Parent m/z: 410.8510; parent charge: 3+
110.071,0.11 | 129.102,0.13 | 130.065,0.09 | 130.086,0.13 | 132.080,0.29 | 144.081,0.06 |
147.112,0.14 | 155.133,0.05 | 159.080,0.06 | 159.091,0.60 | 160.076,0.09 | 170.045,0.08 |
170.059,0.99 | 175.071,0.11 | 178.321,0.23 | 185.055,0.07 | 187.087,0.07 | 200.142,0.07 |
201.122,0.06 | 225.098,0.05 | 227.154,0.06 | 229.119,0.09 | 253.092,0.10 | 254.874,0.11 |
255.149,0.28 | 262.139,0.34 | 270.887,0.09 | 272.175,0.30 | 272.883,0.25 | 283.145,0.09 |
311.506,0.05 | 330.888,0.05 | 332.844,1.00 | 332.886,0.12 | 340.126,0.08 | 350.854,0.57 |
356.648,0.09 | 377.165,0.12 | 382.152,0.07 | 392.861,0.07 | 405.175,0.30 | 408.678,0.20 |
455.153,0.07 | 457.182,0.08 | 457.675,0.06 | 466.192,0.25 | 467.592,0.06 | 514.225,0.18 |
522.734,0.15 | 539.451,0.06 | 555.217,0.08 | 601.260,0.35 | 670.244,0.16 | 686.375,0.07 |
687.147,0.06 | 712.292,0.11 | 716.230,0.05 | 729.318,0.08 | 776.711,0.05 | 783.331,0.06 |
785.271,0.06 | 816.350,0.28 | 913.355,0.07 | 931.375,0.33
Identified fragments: 147.112 y1, 262.139 y2, 377.165 y3, 514.225 y4, 601.260 y5, 729.318 y6, 816.350 y7, 408.678 y7(2+), 931.375 y8, 466.192 y8(2+), 522.734 y9(2+), 129.102 y1-H2O, 130.086 y1-NH3, 712.292 y6-NH3, 356.648 y6-NH3(2+), 913.355 y8-H2O, 457.182 y8-H2O(2+), 457.675 y8-NH3(2+), 272.175 a2, 405.175 prec-NH3(3+), 201.122 int. ID-CO, 225.098 int. SH, 229.119 int. ID, 253.092 int. HD, 340.126 int. SHD, 455.153 int. SHDD, 110.071 Imm-H, 159.091 Imm-W
Putative peptide: WIDSQSHDDK (confidence 0.99)
Mods: none; Calculated monoisotopic mass: 1229.5313 Da; Intensity explained: 46%; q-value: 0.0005; Observed mass: 1229.531 Da; Stretches of unproven order: none

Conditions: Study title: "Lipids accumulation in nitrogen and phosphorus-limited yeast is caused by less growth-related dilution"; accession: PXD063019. Organisms in this study: Yarrowia lipolytica and Rhodotorula toruloides. Conditions of this sample: strain: IFO0880; material: cells; method: label-free data-dependent acquisition, Orbitrap Fusion Lumos. Cleavage enzyme: trypsin. Fragmentation used: HCD.